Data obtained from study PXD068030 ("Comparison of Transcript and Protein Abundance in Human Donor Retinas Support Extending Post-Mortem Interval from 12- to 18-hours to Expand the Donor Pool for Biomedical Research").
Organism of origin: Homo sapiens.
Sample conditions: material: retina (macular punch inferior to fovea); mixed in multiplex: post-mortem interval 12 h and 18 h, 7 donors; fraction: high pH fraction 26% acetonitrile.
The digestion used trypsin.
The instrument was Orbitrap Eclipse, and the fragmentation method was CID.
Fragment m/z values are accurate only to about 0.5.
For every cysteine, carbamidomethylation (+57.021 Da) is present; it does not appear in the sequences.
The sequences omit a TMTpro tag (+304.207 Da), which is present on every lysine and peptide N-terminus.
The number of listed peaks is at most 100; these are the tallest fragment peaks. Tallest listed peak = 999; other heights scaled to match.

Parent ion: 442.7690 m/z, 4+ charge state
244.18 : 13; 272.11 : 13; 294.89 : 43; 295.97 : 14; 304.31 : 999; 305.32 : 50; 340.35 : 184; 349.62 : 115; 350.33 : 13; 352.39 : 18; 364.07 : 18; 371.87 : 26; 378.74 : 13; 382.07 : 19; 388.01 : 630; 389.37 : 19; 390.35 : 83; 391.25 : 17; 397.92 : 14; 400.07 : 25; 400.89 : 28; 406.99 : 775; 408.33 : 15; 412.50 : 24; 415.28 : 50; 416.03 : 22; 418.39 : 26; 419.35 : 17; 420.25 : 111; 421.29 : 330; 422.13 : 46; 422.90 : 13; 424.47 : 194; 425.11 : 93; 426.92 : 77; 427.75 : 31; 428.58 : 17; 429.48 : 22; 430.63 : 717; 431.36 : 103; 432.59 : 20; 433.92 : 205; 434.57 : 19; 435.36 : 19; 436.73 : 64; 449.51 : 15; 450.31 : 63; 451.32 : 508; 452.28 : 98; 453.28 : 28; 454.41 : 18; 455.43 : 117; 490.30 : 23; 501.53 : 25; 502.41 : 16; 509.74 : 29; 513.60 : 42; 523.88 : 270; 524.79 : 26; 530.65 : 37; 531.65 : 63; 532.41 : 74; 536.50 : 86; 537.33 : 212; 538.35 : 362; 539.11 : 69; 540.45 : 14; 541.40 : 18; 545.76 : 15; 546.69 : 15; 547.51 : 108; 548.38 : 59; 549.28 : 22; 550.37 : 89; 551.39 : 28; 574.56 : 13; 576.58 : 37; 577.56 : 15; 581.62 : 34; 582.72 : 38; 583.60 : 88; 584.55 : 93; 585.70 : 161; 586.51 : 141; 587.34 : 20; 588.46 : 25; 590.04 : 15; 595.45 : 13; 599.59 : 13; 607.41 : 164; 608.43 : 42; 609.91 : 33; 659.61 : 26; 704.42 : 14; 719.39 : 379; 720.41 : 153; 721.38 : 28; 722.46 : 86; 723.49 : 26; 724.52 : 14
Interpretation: DKGHDGVK
Assignment confidence: near certain, 98%
Next best: none found
PTMs: only the fixed ones
Molecular formula: C59[13C]21H133N15[15N]6O22
Error: +0.5 ppm
Cleavages seen: 6 of 7
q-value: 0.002
From protein: D-beta-hydroxybutyrate dehydrogenase, mitochondrial (BDH1, Q02338)
Protein positions: 90-97
Organism: Homo sapiens
Precursor neutral mass: 1767.047 Da
Annotated peaks: 304.31 y3^2, 388.01 b5^3, 406.99 b6^3, 420.25 b1, 430.63 y5^2, 451.32 y1, 452.28 y1 isotope, 455.43 b3^2, 523.88 b4^2, 550.37 y2, 551.39 y2 isotope, 607.41 y3, 608.43 y3 isotope, 722.46 y4, 723.49 y4 isotope